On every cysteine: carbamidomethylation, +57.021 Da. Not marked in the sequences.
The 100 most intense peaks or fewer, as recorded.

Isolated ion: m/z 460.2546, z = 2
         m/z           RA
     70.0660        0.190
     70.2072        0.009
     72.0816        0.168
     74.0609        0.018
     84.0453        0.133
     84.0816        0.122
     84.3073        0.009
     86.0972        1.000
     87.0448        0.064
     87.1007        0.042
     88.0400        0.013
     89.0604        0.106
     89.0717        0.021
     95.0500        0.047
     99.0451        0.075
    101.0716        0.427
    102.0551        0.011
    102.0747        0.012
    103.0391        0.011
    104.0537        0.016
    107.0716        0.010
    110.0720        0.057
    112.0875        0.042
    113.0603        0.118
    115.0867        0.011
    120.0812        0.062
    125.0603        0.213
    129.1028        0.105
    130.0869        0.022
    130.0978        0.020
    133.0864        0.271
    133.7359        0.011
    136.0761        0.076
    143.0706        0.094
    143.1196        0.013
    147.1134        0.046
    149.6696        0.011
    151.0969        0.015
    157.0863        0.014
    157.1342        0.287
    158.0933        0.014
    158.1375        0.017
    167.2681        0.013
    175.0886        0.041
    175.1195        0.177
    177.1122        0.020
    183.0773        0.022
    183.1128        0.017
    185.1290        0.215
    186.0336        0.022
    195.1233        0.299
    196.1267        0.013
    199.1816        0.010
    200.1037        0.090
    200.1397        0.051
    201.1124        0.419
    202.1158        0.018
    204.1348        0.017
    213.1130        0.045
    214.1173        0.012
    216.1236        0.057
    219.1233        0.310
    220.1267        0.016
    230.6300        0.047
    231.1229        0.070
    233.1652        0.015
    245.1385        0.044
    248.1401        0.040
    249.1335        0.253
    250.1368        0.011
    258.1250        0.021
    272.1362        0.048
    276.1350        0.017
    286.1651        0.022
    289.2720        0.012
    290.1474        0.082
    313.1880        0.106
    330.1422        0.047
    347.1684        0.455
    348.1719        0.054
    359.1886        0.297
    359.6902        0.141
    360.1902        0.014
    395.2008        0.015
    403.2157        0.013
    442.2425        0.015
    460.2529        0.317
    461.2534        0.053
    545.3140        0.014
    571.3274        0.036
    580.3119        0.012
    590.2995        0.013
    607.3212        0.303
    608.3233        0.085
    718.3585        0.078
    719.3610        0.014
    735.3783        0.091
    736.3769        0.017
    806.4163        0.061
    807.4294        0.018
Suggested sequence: LAQFIGN[+0.9840]R, very strong
PTMs: deamidation on N7
Monoisotopic mass: 918.4923 Da
Precursor mass error: +2.5 ppm
Matched intensity: 48%
Protein match: Nucleolar protein 56 (NOP56, O00567)
Precursor neutral mass: 918.495 Da
Identified fragments: 84.0453 imm(Q-NH3); 86.0972 imm(L/I); 87.1007 imm(L/I) isotope; 101.0716 imm(Q); 102.0747 imm(Q) isotope; 112.0875 imm(R-NH3); 120.0812 imm(F); 157.1342 a_2; 158.0933 y_1-NH3; 158.1375 a_2 isotope; 175.1195 y_1; 185.1290 b_2; 230.6300 y_4 2+; 272.1362 y_2-H2O; 290.1474 y_2; 313.1880 b_3; 330.1422 y_3-NH3; 347.1684 y_3; 348.1719 y_3 isotope; 395.2008 y_7-NH3 2+; 442.2425 b_4-H2O; 460.2529 p 2+; 590.2995 y_5-NH3; 607.3212 y_5; 608.3233 y_5 isotope; 718.3585 y_6-NH3; 719.3610 y_6-NH3 isotope; 735.3783 y_6; 736.3769 y_6 isotope; 806.4163 y_7

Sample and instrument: Sample source (organism): Homo sapiens. Sample details: treatment: SP1 motif DNA; method: label-free; digestion: trypsin and LysC. The proteins were cleaved with trypsin. Fragmented by HCD.